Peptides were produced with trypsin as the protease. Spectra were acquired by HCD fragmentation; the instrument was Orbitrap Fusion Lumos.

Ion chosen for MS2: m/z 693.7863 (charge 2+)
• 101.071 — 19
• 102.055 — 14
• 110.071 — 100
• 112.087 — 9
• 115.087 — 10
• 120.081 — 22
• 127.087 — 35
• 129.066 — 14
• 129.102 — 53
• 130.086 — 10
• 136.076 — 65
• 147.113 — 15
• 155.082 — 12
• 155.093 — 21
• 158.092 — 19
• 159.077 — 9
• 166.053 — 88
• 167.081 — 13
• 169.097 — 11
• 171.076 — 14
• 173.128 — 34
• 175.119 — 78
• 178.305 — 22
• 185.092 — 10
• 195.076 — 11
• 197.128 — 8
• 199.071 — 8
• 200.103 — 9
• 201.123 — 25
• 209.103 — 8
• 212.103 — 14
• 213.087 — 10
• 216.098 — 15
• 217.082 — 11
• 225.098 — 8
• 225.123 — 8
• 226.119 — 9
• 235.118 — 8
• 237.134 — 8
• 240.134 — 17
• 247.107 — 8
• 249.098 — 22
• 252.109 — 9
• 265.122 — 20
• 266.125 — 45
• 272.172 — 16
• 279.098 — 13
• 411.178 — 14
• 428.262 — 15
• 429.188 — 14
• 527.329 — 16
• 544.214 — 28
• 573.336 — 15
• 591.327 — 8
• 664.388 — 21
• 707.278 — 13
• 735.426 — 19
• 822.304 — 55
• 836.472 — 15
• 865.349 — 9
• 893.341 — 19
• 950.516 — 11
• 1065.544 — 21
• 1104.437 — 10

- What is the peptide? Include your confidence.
  HQYDYDAQTVM(+15.99) (secure, 99%)

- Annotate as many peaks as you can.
  110.071	imm. H
166.053	y1
136.076	imm. Y
822.304	b6
266.125	b2
544.214	b4
201.123	y2-CH4SO
249.098	b2-NH3
265.122	y2
893.341	b7
101.071	imm. Q
102.055	y1-CH4SO
411.178	b3-H2O
429.188	b3
707.278	b5
1104.437	b9-H2O
865.349	a7

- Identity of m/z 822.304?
  Ion b6 is the peak at m/z 822.304: the first 6 residues (HQYDYD), charge 1+.

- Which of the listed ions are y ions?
  y1 and y2.

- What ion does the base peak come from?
  m/z 110.071 is imm. H: the immonium ion of histidine.

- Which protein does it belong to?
  Xylose isomerase (O3P69_002991, A0AAW0UMC4), residues 364 to 374.